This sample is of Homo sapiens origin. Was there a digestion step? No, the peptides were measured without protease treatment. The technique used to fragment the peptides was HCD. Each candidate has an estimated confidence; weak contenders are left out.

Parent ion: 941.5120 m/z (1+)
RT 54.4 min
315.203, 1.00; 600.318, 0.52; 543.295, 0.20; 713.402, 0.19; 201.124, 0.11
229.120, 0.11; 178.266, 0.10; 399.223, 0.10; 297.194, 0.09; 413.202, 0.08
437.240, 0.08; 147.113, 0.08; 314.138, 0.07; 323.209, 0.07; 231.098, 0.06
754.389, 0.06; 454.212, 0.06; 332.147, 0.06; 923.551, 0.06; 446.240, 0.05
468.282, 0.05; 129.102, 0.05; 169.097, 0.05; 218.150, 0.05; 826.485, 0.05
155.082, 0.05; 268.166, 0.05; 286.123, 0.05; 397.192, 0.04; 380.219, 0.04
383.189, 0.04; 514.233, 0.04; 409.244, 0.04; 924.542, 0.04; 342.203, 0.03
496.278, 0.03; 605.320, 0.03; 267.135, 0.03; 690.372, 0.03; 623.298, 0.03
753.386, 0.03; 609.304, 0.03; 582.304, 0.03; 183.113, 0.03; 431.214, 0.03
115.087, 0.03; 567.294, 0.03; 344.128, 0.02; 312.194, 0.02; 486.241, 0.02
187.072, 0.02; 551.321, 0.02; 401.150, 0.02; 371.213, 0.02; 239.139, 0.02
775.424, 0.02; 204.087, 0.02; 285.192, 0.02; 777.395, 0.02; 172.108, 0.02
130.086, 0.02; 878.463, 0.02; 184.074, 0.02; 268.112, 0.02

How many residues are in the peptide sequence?
It has 9 residues.

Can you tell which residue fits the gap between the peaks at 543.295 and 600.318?
The gap comes to 57.023. The residue that fits is glycine (G), residue mass 57.021.

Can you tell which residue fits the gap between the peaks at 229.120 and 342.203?
The residue mass of leucine or isoleucine (L/I) is 113.084, which matches the gap of 113.083.

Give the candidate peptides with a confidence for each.
1. DIIGPMPAK 99%

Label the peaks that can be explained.
147.11: y1
218.15: y2
315.20: y3
446.24: y4
543.30: y5
600.32: y6
713.40: y7
826.49: y8
229.12: b2
342.20: b3
399.22: b4
496.28: b5
129.10: y1-18
297.19: y3-18
609.30: b6-18
777.40: b8-18
201.12: a2
468.28: a5
155.08: internal GP
169.10: internal PA
268.17: internal IGP
286.12: internal GPM
397.19: internal PMPA

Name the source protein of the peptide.
GPALPP motifs-containing protein 1 (GPALPP1, Q8IXQ4), residues 145 to 153.

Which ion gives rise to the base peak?
The ion y3 gives the peak at m/z 315.203; it corresponds to the last 3 residues (PAK), charge 1+.